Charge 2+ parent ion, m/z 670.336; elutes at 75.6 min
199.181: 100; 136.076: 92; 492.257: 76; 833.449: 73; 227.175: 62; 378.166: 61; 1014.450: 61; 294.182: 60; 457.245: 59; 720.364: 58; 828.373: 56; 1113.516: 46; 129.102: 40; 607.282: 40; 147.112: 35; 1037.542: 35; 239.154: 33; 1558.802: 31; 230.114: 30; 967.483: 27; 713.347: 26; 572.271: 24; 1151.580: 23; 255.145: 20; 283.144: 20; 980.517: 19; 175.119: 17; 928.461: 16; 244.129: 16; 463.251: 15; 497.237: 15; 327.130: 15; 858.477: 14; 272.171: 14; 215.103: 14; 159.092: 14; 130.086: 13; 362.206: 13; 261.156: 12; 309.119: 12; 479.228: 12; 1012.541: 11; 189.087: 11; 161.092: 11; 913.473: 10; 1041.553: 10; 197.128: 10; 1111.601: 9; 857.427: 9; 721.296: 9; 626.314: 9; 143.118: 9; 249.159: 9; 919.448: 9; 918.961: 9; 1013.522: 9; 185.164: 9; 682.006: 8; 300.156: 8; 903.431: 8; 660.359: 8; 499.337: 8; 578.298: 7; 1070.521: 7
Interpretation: TSNGFLIDGYPR (prob. 0.99)
Mods: none
Molecular formula: C60H90N16O19
Backbone bonds with an ion: 9 of 11
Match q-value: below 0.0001
Protein match: Adenylate kinase active site lid domain-containing protein (g.38553, A0A1B6GP28)
Fragment ions: 136.076 -> immonium Y | 161.092 -> a2 | 175.119 -> y1 | 189.087 -> b2 | 255.145 -> y2-NH3 | 272.171 -> y2 | 492.257 -> y4 | 607.282 -> y5 | 720.364 -> y6 | 833.449 -> y7 | 980.517 -> y8 | 1037.542 -> y9 | 1151.580 -> y10

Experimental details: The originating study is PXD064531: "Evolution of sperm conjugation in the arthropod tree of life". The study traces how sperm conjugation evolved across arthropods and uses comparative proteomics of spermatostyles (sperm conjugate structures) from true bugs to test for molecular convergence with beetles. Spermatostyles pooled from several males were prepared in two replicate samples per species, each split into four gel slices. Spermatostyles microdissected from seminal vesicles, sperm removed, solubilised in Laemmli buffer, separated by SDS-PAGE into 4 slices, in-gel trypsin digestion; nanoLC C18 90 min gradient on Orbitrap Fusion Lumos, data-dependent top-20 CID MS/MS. enzyme=trypsin. Instrument of acquisition: Orbitrap Fusion Lumos.